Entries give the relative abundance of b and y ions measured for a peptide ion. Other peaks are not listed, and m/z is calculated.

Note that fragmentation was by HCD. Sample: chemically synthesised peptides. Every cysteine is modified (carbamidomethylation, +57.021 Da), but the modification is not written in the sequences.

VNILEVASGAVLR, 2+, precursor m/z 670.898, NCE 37
175.119 14 y1
214.119 100 b2
288.203 3 y2
327.203 29 b3
387.271 3 y3
440.287 2 b4
458.309 3 y4
515.330 11 y5
569.329 3 b5
602.362 24 y6
668.398 1 b6
673.399 46 y7
772.468 48 y8
883.488 6 b9
901.510 66 y9
1014.594 50 y10
1127.678 12 y11
1241.721 2 y12

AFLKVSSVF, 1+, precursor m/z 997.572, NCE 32
219.113 61 b2
332.197 44 b3
460.292 24 b4
559.360 100 b5
646.392 27 b6
666.382 17 y6
733.424 17 b7
832.493 20 b8

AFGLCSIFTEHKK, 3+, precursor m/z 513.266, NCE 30
147.113 10 y1
219.113 21 b2
275.208 7 y2
276.134 10 b3
321.682 1 y5(2+)
389.218 1 b4
395.216 4 y6(2+)
412.267 13 y3
451.758 2 y7(2+)
495.274 5 y8(2+)
541.309 6 y4
575.290 47 y9(2+)
631.832 10 y10(2+)
642.357 18 y5
660.342 100 y11(2+)
733.877 13 y12(2+)
789.425 38 y6
902.509 12 y7
989.541 23 y8
1149.572 10 y9

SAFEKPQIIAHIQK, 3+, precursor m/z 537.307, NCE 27
147.113 5 y1
159.076 52 b2
263.161 2 y4(2+)
275.171 6 y2
298.679 3 y5(2+)
306.145 5 b3
355.221 6 y6(2+)
388.255 5 y3
394.701 2 b7(2+)
411.763 1 y7(2+)
435.187 3 b4
451.243 2 b8(2+)
475.793 1 y8(2+)
507.785 1 b9(2+)
524.319 16 y9(2+)
525.314 9 y4
543.303 1 b10(2+)
588.367 19 y10(2+)
596.352 17 y5
611.833 2 b11(2+)
652.888 22 y11(2+)
668.375 1 b12(2+)
709.436 10 y6
726.422 100 y12(2+)
732.404 2 b13(2+)
761.941 8 y13(2+)
788.394 5 b7
822.520 2 y7
901.478 5 b8
950.578 1 y8
1014.562 1 b9
1047.631 12 y9
1085.599 1 b10
1175.726 1 y10
1222.658 1 b11

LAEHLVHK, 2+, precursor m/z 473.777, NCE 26
147.113 49 y1
185.128 54 b2
284.172 38 y2
314.171 12 b3
317.195 18 y5(2+)
381.716 62 y6(2+)
383.240 19 y3
400.724 15 b7(2+)
417.235 100 y7(2+)
451.230 22 b4
496.324 22 y4
564.314 28 b5
633.383 41 y5
663.382 45 b6
762.426 57 y6
800.441 42 b7
833.463 36 y7

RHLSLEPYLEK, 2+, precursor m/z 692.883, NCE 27
147.113 37 y1
276.155 34 y2
389.239 27 y3
407.251 6 b3
417.235 36 b7(2+)
494.283 3 b4
498.767 30 b8(2+)
555.309 19 b9(2+)
607.367 10 b5
614.832 5 y10(2+)
619.830 25 b10(2+)
649.356 67 y5
736.410 100 b6
778.398 4 y6
833.463 4 b7
978.514 7 y8
996.526 48 b8
1091.598 4 y9
1109.610 50 b9
1228.657 13 y10
1238.653 54 b10